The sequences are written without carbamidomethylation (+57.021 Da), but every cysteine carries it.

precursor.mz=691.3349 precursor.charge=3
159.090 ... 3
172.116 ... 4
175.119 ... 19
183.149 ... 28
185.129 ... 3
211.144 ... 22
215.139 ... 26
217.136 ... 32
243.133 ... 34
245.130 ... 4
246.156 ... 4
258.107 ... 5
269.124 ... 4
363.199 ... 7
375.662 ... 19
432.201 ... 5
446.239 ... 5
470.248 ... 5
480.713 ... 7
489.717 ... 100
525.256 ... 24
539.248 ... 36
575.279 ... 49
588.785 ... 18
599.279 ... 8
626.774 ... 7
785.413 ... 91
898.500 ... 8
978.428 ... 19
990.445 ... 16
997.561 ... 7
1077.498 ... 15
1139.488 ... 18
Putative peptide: ELIPLMQEQGTQEEEAAR (0.90)
Molecular formula: C86H142N24O33S | Theoretical neutral mass: 2070.9892 Da | Precursor mass error: -3.0 ppm | Intensity explained: 23% | Bond coverage: 6 of 17 | Protein: Sulfate transport system permease protein CysW (cysW, Q9I6K9)
Peak assignments: [(575.279, "y5"), (243.133, "b2"), (215.139, "a2"), (175.119, "y1"), (990.445, "y9"), (446.239, "y4"), (246.156, "y2")]
Probable co-eluting peptide: ERPDHDIDVVIPIPDTSR, charge 3, m/z 692.02; its peaks: y3 363.199, y7 785.413, y8 898.500, b8 978.428, y9 997.561, b9 1077.498

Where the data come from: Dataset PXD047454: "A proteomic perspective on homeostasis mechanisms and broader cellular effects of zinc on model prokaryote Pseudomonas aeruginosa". Organism(s): Pseudomonas aeruginosa PAO1. Experimental condition: material: cells; medium: M9 minimal medium; time: 16 h (mid-log phase). The digesting enzyme was trypsin. The instrument used was Q Exactive.